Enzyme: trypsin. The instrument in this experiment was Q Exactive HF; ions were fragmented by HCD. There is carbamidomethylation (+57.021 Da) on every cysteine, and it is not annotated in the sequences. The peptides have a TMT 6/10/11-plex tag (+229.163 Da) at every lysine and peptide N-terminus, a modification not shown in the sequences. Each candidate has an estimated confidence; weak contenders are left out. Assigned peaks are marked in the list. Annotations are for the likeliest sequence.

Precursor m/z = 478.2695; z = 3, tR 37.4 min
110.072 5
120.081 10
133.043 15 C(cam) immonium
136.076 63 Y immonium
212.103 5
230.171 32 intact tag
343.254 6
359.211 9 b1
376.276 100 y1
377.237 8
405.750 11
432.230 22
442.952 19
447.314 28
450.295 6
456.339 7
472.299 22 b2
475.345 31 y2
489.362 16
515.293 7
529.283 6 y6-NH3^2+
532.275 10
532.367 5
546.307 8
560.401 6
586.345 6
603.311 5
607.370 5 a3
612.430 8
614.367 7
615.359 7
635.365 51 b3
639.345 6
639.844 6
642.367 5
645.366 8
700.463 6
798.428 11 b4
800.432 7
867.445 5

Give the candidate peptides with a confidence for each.
ELYYCVK
Assignment confidence: 99%

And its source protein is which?
MAP kinase-activating death domain protein (Madd, O08873), residues 1472 to 1478.

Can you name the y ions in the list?
y1 and y2.

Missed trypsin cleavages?
No, none.

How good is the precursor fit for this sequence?
The mass error is +2.0 ppm, as the calculated m/z is 478.2685.